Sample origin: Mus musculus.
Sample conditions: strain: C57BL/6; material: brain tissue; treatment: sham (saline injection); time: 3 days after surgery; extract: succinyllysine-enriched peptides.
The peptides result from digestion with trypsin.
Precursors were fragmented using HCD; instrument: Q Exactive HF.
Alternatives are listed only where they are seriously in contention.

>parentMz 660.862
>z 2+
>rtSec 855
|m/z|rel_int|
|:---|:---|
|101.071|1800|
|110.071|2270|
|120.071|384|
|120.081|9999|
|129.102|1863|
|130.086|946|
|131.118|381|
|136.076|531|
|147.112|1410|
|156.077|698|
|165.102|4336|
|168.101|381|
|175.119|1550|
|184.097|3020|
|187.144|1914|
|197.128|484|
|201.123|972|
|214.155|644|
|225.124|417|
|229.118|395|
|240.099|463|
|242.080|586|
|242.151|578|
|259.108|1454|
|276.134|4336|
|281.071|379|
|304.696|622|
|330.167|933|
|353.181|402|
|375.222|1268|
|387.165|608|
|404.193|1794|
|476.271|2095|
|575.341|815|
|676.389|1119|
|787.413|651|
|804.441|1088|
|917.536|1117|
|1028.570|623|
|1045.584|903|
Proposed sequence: FQQIQTVTK(+100.02)K (probable)
Modifications: succinylation on K9
Formula: C59H97N15O19
Share of listed intensity explained: 66%
Bond coverage: 8 of 9
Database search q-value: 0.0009
Protein match: Excitatory amino acid transporter 2 (Slc1a2, P43006)
Residues: 185-194
Neutral mass: 1319.709 Da
Stretches of unproven order: F1-Q2
What each peak is:
120.081 Imm-F
276.134 b2
476.271 y3
129.102 y1-H2O
101.071 Imm-Q
404.193 b3
259.108 b2-NH3
147.112 y1
375.222 y2
676.389 y5
917.536 y7
804.441 y6
201.123 internal TV
130.086 y1-NH3
330.167 internal TK(+100.02)
1045.584 y8
575.341 y4
787.413 y6-NH3
214.155 internal QI-CO
1028.570 y8-NH3
387.165 b3-NH3
242.151 internal QI